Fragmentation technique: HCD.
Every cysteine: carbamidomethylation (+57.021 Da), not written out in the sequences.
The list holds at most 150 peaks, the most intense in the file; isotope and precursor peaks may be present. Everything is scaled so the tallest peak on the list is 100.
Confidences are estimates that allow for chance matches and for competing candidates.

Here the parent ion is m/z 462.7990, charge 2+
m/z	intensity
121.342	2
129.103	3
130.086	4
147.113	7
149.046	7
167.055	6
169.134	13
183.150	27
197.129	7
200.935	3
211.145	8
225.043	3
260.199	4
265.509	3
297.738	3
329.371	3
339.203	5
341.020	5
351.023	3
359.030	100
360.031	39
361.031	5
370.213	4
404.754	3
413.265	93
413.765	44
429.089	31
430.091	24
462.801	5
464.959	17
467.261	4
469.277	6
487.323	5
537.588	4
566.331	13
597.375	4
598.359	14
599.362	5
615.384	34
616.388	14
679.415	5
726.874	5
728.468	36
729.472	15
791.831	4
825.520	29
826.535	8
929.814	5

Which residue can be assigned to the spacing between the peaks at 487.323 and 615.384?
Taking the difference yields 128.061, in agreement with glutamine (Q), residue mass 128.059.

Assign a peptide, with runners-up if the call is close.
{"VPIQQVLK": 0.99}

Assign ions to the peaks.
413.265 -> y7^2, 413.765 -> y7^2+i, 728.468 -> y6, 615.384 -> y5, 825.520 -> y7, 183.150 -> int PI-CO, 729.472 -> y6+i, 616.388 -> y5+i, 598.359 -> y5-NH3, 566.331 -> b5, 169.134 -> a2, 211.145 -> int PI, 197.129 -> b2, 147.113 -> y1, 469.277 -> int IQQV, 487.323 -> y4, 599.362 -> y5-NH3+i, 679.415 -> int PIQQVL, 339.203 -> int PIQ, 462.801 -> prec^2, 467.261 -> int PIQQ, 130.086 -> y1-NH3, 260.199 -> y2, 404.754 -> y7-NH3^2, 129.103 -> y1-H2O

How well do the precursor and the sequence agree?
Calculation gives m/z 462.7975, hence an error of +3.3 ppm.